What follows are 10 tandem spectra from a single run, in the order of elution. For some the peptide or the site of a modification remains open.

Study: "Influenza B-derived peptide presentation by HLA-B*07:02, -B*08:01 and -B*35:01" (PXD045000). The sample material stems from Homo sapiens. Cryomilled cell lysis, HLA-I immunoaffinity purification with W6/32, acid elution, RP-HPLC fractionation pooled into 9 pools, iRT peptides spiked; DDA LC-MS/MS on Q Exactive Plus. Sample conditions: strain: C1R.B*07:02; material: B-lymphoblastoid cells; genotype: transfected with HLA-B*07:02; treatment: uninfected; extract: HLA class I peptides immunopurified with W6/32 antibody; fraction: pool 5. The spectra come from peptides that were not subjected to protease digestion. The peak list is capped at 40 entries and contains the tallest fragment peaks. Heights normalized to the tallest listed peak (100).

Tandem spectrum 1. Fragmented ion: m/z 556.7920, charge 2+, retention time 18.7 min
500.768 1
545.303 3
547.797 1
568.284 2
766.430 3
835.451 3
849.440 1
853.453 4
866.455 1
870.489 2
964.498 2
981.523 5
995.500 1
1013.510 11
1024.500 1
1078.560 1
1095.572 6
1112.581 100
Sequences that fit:
* APRQDAAREV (probable)
Mods: none; Calculated monoisotopic mass: 1111.5734 Da; Matched intensity: 74%; Species: Homo sapiens
What each peak is:
545.303	y5
547.797	prec-H2O^2+
568.284	b5
849.440	b8-NH3
866.455	b8
995.500	b9
1024.500	y9-NH3
1112.581	prec

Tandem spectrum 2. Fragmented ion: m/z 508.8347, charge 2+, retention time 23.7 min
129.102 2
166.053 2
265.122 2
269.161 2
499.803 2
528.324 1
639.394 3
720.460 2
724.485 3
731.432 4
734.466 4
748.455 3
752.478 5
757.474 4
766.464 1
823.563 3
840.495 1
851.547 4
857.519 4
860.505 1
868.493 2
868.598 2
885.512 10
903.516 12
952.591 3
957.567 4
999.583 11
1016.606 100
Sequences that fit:
* RPVYLKKL (possible)
What each peak is:
757.474	b6

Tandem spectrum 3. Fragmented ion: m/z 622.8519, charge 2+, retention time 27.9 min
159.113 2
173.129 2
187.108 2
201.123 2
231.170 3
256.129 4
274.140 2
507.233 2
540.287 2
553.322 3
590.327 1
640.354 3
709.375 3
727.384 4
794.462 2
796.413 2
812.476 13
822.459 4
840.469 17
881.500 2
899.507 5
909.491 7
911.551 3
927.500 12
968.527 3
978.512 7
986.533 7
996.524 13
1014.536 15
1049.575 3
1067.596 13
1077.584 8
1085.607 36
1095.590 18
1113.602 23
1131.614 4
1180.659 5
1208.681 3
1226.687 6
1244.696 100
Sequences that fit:
* GPRGGKSSISSVL (confident)
Mods: none; Calculated monoisotopic mass: 1243.6884 Da; Matched intensity: 80%; Species: Homo sapiens
What each peak is:
231.170	y2
256.129	SSV-H2O internal
274.140	SSV internal
553.322	b6
640.354	b7
709.375	b8-H2O
727.384	b8
812.476	a9
822.459	b9-H2O
840.469	b9
899.507	a10
909.491	b10-H2O
927.500	b10
986.533	a11
996.524	b11-H2O
1014.536	b11
1085.607	a12
1095.590	b12-H2O
1113.602	b12
1244.696	prec

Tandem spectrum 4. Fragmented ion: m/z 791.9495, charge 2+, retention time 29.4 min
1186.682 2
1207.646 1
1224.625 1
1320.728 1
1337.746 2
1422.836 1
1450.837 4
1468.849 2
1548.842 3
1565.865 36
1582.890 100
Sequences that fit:
* KPSEERVREIIIN (possible)
What each peak is:
1207.646	b10-NH3
1320.728	b11-NH3
1337.746	b11
1422.836	a12
1450.837	b12
1582.890	prec

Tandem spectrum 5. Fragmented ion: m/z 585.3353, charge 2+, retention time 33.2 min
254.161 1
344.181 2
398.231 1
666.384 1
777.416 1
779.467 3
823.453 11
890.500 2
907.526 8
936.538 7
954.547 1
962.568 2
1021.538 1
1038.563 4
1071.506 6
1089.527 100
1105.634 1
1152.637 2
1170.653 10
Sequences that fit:
* RPKHFLQML (probable)
Mods: none; Calculated monoisotopic mass: 1168.6539 Da; Matched intensity: 13%; Species: Homo sapiens
What each peak is:
254.161	b2
666.384	b5
779.467	b6
890.500	b7-NH3
907.526	b7
1021.538	b8-NH3
1038.563	b8

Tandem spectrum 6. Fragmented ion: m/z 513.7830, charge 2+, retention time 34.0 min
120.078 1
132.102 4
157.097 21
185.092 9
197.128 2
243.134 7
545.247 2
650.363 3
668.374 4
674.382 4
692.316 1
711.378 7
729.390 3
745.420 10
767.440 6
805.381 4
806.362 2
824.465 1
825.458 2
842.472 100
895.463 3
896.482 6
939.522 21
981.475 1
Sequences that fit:
* SPPAGRSLEL (confident)
Mods: none; Calculated monoisotopic mass: 1025.5506 Da; Matched intensity: 80%; Species: Homo sapiens
What each peak is:
132.102	y1
157.097	a2
185.092	b2
243.134	y2-H2O
674.382	y6
745.420	y7
824.465	y8-H2O
842.472	y8
895.463	b9
939.522	y9

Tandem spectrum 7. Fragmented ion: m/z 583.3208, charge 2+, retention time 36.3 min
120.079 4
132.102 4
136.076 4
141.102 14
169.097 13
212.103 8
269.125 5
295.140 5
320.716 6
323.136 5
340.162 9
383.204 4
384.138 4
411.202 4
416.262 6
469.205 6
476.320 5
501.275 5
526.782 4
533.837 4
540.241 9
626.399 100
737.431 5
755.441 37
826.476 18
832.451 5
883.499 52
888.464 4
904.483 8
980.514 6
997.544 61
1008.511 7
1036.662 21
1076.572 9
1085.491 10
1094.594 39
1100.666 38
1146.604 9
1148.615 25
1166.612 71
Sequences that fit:
* APNGAEPLGRAL (confident)
Mods: none; Calculated monoisotopic mass: 1164.6251 Da; Matched intensity: 62%; Species: Homo sapiens
What each peak is:
132.102	y1
141.102	a2
169.097	b2
212.103	PN internal
269.125	PNG internal
323.136	b4-NH3
340.162	b4
383.204	a5
411.202	b5
416.262	y4
469.205	PNGAE internal
540.241	b6
626.399	y6
737.431	y7-H2O
755.441	y7
826.476	y8
883.499	y9
980.514	y10-NH3
997.544	y10
1094.594	y11

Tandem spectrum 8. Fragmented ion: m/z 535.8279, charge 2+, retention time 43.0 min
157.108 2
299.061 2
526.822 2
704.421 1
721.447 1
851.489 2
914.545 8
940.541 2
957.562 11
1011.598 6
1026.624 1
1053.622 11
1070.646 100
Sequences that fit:
* RPTLPRFAL (probable)
Mods: none; Calculated monoisotopic mass: 1069.6396 Da; Matched intensity: 77%; Species: Homo sapiens
What each peak is:
526.822	prec-H2O^2+
704.421	b6-NH3
721.447	b6
851.489	b7-NH3
914.545	y8
1070.646	prec

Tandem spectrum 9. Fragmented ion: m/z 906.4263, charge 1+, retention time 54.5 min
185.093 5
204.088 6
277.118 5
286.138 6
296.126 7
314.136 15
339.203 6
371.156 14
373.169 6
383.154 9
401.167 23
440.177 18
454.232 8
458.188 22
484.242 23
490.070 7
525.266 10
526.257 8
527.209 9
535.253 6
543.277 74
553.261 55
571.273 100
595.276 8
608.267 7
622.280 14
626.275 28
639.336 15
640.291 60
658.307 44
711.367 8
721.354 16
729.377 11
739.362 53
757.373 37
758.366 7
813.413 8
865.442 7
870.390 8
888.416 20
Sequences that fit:
* SPTDGLSVM (confident)
Mods: none; Calculated monoisotopic mass: 905.4164 Da; Matched intensity: 76%; Species: Homo sapiens
What each peak is:
185.093	b2
286.138	b3
296.126	PTD-H2O internal
314.136	PTD internal
371.156	PTDG internal
373.169	a4
383.154	b4-H2O
401.167	b4
440.177	b5-H2O
458.188	b5
484.242	PTDGL internal
543.277	a6
553.261	b6-H2O
571.273	b6
640.291	b7-H2O
658.307	b7
729.377	a8
739.362	b8-H2O
757.373	b8
888.416	prec-H2O

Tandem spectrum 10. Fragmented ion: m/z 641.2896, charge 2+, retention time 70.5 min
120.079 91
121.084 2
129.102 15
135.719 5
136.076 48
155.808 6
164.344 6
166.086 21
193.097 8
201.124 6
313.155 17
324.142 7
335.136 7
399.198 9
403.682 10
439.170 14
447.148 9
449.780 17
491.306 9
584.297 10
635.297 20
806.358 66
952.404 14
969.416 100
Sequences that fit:
* HWDPVNGYFF (confident)
Mods: none; Calculated monoisotopic mass: 1280.5615 Da; Matched intensity: 80%; Species: Homo sapiens
What each peak is:
120.079	immonium F
136.076	immonium Y
166.086	y1
313.155	y2
324.142	b2
335.136	NGY internal
403.682	b7^2+
439.170	b3
635.297	b5
806.358	b7
952.404	b8-NH3
969.416	b8